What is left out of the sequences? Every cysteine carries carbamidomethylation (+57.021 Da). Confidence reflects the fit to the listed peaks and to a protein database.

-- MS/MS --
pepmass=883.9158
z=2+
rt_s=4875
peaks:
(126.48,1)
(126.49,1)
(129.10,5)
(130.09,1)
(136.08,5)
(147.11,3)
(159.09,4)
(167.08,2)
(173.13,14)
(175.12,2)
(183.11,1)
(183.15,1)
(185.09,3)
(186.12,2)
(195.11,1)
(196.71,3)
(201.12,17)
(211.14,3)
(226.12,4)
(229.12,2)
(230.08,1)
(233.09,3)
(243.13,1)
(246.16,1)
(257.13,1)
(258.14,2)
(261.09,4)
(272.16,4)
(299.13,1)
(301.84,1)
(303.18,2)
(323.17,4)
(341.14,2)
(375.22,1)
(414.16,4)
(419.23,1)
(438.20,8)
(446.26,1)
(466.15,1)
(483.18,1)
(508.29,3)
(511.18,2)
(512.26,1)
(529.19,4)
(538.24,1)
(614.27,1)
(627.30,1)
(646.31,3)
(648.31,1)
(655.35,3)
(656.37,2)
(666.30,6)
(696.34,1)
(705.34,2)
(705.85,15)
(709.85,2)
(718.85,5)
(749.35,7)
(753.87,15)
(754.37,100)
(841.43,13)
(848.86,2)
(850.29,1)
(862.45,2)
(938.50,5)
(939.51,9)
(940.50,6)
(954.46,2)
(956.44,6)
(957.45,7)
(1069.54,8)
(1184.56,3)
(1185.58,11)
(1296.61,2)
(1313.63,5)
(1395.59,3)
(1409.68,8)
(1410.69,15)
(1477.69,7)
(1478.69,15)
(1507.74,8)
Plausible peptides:
  EMPPQDIDWFYVRA 0.99
Protein match: 40S ribosomal protein S19 (SMACR_02105, A0A8S8ZGC6); Specificity: one end was not made by the enzyme
Matched peaks: {"136.08": "imm(Y)", "159.09": "imm(W)", "233.09": "a2", "246.16": "y2", "261.09": "b2", "508.29": "y4", "648.31": "y10-NH3++", "655.35": "y5", "696.34": "y11-H2O++", "705.34": "y11++", "753.87": "y12++", "841.43": "y6", "1069.54": "y8", "1184.56": "y9", "1409.68": "y11"}

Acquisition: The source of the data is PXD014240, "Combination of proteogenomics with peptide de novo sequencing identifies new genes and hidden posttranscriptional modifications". The biological source of the sample is Sordaria macrospora. Experimental condition: strain: R19027 (wild type); genotype: wild type; genome: PRJNA391581; material: mycelium; time: 7 days; medium: BMM liquid medium; method: trypsin digestion, pH 8. The protease here was trypsin.